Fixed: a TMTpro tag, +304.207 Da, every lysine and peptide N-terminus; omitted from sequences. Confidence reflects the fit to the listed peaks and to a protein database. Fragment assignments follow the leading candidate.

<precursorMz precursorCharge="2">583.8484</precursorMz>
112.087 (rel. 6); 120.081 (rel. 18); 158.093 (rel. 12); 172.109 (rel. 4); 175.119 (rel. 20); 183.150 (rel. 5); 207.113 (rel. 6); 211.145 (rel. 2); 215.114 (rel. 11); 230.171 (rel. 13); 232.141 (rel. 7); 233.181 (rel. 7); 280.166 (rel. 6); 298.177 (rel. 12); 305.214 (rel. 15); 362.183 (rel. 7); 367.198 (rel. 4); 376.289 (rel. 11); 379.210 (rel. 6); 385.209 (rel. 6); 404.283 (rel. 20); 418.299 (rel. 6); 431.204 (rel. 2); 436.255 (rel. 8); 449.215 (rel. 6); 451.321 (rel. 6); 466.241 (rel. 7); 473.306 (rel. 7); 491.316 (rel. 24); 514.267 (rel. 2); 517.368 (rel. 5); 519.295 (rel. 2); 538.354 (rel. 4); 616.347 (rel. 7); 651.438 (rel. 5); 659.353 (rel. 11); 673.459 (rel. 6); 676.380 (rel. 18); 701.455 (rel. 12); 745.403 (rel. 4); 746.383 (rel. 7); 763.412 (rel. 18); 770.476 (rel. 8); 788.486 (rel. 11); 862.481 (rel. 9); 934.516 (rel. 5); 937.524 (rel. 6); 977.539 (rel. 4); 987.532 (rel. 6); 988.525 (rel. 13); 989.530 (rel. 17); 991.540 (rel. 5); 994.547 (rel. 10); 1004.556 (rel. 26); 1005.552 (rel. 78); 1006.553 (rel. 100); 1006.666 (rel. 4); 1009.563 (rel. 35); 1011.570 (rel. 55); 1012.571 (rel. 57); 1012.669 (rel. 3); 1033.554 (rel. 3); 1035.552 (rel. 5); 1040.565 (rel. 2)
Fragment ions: imm(R-NH3) (112.087); imm(F) (120.081); y1-NH3 (158.093); y1 (175.119); y2-NH3 (215.114); y2 (232.141); internal SPL-H2O (280.166); internal SPL (298.177); tag ion (305.214); y3-NH3 (362.183); a1 (376.289); y3 (379.210); internal SPLS (385.209); b1 (404.283); y4-NH3 (449.215); y4 (466.241); b2-H2O (473.306); b2 (491.316); y6-NH3 (659.353); a4 (673.459); y6 (676.380); b4 (701.455); y7-H2O (745.403); y7-NH3 (746.383); y7 (763.412); b5-H2O (770.476); b5 (788.486)
Putative IDs:
- VSPLSFGR - 99%
Formula: C47[13C]7H88N12[15N]2O14
Theoretical neutral mass: 1165.6780 Da
Precursor mass error: +3.6 ppm
Bond coverage: 6 of 7
Protein match: Caveolae-associated protein 2 (Cavin2, Q63918)
Location: 292-299
Organism: Mus musculus
Observed mass: 1165.682 Da
Order not shown by the fragments: P3-L4

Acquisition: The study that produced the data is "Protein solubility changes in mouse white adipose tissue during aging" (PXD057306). The sample analysed here came from Mus musculus. Recorded for this sample: run type: fraction series; material: white adipose tissue; fraction: basic pH reverse phase fraction 40. Cleaved with trypsin. The mass spectrometer used was Q Exactive HF, with HCD as the fragmentation method.